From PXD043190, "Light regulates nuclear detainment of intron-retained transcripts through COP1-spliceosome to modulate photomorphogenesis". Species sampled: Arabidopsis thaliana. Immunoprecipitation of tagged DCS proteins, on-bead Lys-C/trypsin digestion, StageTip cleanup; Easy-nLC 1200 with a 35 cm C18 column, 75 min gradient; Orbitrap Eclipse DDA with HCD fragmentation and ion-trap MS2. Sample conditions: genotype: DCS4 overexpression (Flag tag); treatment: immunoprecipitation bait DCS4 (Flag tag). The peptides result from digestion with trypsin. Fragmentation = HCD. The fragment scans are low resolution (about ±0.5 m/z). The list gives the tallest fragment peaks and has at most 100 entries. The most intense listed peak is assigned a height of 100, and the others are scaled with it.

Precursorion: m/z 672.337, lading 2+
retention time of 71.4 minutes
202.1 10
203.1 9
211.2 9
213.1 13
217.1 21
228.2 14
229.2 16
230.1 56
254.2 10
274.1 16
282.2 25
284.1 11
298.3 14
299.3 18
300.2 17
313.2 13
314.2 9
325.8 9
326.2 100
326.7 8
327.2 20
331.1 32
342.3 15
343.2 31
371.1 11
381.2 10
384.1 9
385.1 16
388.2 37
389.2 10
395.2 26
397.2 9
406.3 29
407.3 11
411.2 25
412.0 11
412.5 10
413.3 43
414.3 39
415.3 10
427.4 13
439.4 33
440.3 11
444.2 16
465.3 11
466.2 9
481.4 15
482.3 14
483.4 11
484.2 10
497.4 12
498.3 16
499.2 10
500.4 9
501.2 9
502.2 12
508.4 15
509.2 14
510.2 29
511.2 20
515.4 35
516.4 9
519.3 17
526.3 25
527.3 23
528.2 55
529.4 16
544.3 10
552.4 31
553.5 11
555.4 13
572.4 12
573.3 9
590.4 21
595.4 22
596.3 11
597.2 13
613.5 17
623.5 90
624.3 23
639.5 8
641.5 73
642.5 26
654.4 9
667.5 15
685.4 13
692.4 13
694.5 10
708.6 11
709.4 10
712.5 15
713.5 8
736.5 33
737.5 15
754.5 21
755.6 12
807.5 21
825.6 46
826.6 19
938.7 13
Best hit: DSPLDIIAINDTG
Certainty: secure
Mods: none
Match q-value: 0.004
Termini: one end was not made by the enzyme
Fragment assignments: y4+ at 406.3, y5+ at 519.3, y6+ at 590.4, b3+ at 300.2, b4+ at 413.3, b5+ at 528.2, b6+ at 641.5, b7+ at 754.5, b8+ at 825.6, b9+ at 938.7, y4-H2O+ at 388.2, b3-H2O+ at 282.2, b4-H2O+ at 395.2, b5-H2O+ at 510.2, b7-H2O+ at 736.5, b8-H2O+ at 807.5, y4+ isotope at 407.3, b5+ isotope at 529.4, b6+ isotope at 642.5, b7-H2O+ isotope at 737.5, b7+ isotope at 755.6, b8+ isotope at 826.6